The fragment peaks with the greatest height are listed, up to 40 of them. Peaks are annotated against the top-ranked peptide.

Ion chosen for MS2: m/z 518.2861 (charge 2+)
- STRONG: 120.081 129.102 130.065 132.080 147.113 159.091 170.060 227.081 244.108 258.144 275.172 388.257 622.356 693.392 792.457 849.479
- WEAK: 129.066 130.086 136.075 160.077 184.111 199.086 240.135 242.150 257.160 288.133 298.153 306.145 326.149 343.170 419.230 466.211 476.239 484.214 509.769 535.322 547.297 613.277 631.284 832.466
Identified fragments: 159.091 is immonium W | 120.081 is immonium F | 849.479 is y8 | 693.392 is y6 | 244.108 is b2 | 258.144 is y2-17 | 129.102 is y1-18 | 622.356 is y5 | 275.172 is y2 | 792.457 is y7 | 147.113 is y1 | 388.257 is y3 | 257.160 is y2-18 | 535.322 is y4 | 130.086 is y1-17 | 288.133 is int. ASF-18 | 509.769 is precursor-17^2+ | 419.230 is int. ASFL | 343.170 is b3 | 832.466 is y8-17 | 242.150 is int. LQ | 306.145 is int. ASF
Candidate peptides:
* WGVASFLQK	confident
Modifications: none | Elemental formula: C50H74N12O12 | Intensity explained: 66% | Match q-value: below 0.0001 | Source protein: Retinol-binding protein 4 (RBP4, P02753) | Protein's organism: Homo sapiens

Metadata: The sample is from Homo sapiens. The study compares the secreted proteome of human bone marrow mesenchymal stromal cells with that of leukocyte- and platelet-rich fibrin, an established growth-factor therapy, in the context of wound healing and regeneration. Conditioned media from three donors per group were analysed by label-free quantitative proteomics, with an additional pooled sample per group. Conditions of this sample: material: L-PRF conditioned medium; extract: conditioned medium, 3 kDa ultrafiltration. The protease used was trypsin. Instrument: LTQ Orbitrap Elite, HCD.